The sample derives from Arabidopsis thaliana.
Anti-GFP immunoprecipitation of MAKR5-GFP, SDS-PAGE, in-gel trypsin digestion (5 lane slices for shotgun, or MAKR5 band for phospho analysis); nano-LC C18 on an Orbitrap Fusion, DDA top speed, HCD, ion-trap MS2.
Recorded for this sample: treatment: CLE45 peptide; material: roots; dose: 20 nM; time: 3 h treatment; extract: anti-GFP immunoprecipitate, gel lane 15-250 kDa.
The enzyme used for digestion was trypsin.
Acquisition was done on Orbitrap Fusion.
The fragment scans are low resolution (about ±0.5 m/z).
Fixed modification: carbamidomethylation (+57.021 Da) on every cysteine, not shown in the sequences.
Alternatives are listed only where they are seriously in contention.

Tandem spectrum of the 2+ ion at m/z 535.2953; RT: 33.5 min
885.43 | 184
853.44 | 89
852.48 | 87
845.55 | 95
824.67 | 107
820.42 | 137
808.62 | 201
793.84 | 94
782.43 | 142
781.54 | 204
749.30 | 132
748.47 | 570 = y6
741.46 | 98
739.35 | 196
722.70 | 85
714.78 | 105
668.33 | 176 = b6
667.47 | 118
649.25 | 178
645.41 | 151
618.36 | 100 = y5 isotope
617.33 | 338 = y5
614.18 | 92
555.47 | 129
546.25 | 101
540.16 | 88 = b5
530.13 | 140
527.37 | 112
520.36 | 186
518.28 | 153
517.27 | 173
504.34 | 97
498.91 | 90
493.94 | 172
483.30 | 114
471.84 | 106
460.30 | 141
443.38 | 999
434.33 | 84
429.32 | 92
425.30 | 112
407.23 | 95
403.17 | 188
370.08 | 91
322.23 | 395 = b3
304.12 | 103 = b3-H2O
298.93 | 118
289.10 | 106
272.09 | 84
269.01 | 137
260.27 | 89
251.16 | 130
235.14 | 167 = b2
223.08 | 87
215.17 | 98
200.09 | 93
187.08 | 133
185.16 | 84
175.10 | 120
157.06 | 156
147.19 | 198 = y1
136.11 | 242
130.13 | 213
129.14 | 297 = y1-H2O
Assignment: SFSMSKVRK (99%)
Mods: none; Formula: C46H80N14O13S; Explained intensity: 24%; Protein's organism: Arabidopsis thaliana